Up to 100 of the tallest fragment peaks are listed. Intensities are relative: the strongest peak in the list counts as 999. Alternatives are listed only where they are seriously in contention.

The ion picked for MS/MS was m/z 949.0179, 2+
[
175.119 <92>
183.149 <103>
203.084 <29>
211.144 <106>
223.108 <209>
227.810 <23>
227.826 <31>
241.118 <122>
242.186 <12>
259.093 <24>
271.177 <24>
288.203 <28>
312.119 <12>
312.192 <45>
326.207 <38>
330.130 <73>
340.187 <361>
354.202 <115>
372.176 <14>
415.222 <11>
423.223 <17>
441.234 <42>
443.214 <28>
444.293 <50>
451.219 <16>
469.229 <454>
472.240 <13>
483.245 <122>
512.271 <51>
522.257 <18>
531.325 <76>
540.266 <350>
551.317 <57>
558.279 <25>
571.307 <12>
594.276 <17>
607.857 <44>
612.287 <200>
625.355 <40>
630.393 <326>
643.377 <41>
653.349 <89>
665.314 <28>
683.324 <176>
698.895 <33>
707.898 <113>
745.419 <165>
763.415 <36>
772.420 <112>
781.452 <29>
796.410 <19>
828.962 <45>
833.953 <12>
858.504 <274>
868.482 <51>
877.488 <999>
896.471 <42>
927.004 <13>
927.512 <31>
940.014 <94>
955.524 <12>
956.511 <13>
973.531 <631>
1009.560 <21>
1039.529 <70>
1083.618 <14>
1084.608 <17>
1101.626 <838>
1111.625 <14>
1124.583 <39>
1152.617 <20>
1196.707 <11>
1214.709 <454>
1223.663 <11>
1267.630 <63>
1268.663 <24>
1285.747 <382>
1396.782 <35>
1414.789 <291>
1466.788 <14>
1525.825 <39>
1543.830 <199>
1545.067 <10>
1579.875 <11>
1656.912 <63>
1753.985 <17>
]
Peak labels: 175.119 -> y1+; 288.203 -> y2+; 444.293 -> y4+; 531.325 -> y5+; 630.393 -> y6+; 745.419 -> y7+; 858.504 -> y8+; 973.531 -> y9+; 1101.626 -> y10+; 551.317 -> y10++; 1214.709 -> y11+; 607.857 -> y11++; 1285.747 -> y12+; 643.377 -> y12++; 1414.789 -> y13+; 707.898 -> y13++; 1543.830 -> y14+; 772.420 -> y14++; 1656.912 -> y15+; 828.962 -> y15++; 877.488 -> y16++; 241.118 -> b2+; 354.202 -> b3+; 483.245 -> b4+; 612.287 -> b5+; 683.324 -> b6+; 796.410 -> b7+; 1039.529 -> b9+; 1152.617 -> b10+; 1267.630 -> b11+; 271.177 -> y2-NH3+; 955.524 -> y9-H2O+; 956.511 -> y9-NH3+; 1083.618 -> y10-H2O+; 1084.608 -> y10-NH3+; 1196.707 -> y11-H2O+; 1396.782 -> y13-H2O+; 698.895 -> y13-H2O++; 1525.825 -> y14-H2O+; 763.415 -> y14-H2O++; 868.482 -> y16-H2O++; 223.108 -> b2-H2O+; 594.276 -> b5-H2O+; 665.314 -> b6-H2O+; 326.207 -> a3+; 940.014 -> parent-H2O++; 183.149 -> int PL-CO; 211.144 -> int PL; 242.186 -> int IK; 259.093 -> int EE; 312.119 -> int EEA-H2O; 330.130 -> int EEA; 340.187 -> int PLE; 372.176 -> int LEE; 415.222 -> int IDVS; 443.214 -> int LEEA; 469.229 -> int PLEE; 472.240 -> int KDID; 540.266 -> int PLEEA; 653.349 -> int PLEEAI
Peptide call: [Acetyl]-TPLEEAIKDIDVSGVLR - moderate; [Acetyl]-TPIEEAIKDIDVSGVLR - very weak

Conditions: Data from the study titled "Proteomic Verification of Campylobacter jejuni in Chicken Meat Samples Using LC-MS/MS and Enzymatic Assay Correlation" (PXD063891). The sample is from Campylobacter jejuni. Digestion: trypsin. The spectra were recorded on Orbitrap Exploris 240.